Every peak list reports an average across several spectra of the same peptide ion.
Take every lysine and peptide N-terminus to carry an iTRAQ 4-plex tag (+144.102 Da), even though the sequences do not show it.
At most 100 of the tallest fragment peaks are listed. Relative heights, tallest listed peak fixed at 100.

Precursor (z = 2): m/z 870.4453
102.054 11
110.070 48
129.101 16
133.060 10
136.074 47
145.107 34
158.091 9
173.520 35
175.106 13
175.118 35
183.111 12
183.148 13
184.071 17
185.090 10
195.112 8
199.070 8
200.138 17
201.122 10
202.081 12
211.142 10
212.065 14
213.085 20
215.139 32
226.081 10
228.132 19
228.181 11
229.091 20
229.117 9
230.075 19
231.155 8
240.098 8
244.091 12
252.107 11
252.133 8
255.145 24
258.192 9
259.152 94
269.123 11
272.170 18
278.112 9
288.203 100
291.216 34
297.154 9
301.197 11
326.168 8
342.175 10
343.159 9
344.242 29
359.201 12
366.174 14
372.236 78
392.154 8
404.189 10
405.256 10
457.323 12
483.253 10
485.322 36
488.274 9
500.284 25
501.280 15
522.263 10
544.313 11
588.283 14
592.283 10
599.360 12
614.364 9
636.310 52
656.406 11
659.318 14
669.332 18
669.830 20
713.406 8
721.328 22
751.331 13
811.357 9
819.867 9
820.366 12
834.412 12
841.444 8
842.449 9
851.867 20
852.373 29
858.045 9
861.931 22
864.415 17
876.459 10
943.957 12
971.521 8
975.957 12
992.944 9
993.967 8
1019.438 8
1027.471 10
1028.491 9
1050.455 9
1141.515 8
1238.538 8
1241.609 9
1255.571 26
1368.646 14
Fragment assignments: 136.074 (immonium Y) | 145.107 (intact tag) | 158.091 (y1-NH3) | 175.118 (y1) | 231.155 (a1) | 255.145 (y2-NH3) | 259.152 (b1) | 272.170 (y2) | 342.175 (y3-NH3) | 343.159 (int IDN) | 344.242 (a2) | 359.201 (y3) | 372.236 (b2) | 392.154 (int NNY) | 457.323 (a3) | 485.322 (b3) | 522.263 (y4) | 599.360 (b4) | 636.310 (y5) | 713.406 (b5) | 751.331 (y6) | 861.931 (precursor-NH3²⁺) | 864.415 (y7) | 876.459 (b6) | 971.521 (b7-H2O) | 1027.471 (y8) | 1028.491 (y8+i) | 1141.515 (y9) | 1238.538 (y10-NH3) | 1255.571 (y10) | 1368.646 (y11)
Top candidate: NIINNYIDNYSPR
Confidence in the match: very strong
Modifications: only the fixed ones; Matched intensity: 40%; Residues the ladder does not order: none

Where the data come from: The analysed material came from Plasmodium falciparum. Dissociation method: HCD.